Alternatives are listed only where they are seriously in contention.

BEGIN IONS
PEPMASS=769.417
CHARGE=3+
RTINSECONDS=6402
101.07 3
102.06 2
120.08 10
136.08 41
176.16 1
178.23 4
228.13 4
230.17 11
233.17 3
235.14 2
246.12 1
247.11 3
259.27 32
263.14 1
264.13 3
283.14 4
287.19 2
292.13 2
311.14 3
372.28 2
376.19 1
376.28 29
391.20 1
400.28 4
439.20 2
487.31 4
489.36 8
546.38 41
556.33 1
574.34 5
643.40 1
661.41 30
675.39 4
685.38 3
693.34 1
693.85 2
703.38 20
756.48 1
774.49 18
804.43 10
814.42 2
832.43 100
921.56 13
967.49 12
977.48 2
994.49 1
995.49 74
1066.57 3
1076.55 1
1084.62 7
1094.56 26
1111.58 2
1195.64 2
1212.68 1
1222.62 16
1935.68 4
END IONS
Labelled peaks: y1 +K[TMT6plex] at 376.28, y2 +L at 489.36, y3 +G at 546.38, y4 +D at 661.41, y5 +L at 774.49, y6 +F at 921.56, y7 +Y at 1084.62, y8 +Q at 1212.68, b1 +[TMT6plex]-G at 287.19, b2 +I at 400.28, b3 +S at 487.31, b4 +S at 574.34, b5 +E at 703.38, b6 +E at 832.43, b7 +Y at 995.49, b8 +V at 1094.56, b9 +Q at 1222.62, y4-H2O at 643.40, y5-H2O at 756.48, b4-H2O at 556.33, b5-H2O at 685.38, b6-H2O at 814.42, b7-H2O at 977.48, b8-H2O at 1076.55, a2 at 372.28, a5 at 675.39, a6 at 804.43, a7 at 967.49, a8 at 1066.57, int VQ at 228.13, int YV-CO at 235.14, int YV at 263.14, int QY-CO at 264.13, int YF-CO at 283.14, int QY at 292.13, int YF at 311.14, int FLD at 376.19, int YVQ at 391.20, int QYF at 439.20, Imm-Q at 101.07, Imm-E at 102.06, Imm-F at 120.08, Imm-Y at 136.08, cleaved tag at 230.17
Call: [TMT6plex]-GISSEEYVQYFLDGLK[TMT6plex]
Confidence: 99%
Formula: C101[13C]8H166N20[15N]2O32
Explained intensity: 90%
Bond coverage: 15 of 15
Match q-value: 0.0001
Precursor neutral mass: 2305.229 Da
Order not shown by the fragments: none

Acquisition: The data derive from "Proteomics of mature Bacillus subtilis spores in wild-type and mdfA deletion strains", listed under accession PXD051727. Sampled organism(s): Bacillus subtilis PY79. Conditions of this sample: strain: PY79; material: mature spores; extract: high pH reversed-phase peptide fraction; fraction: 5. Peptides were generated by digestion with trypsin. Measurements were performed with Orbitrap Fusion as the instrument.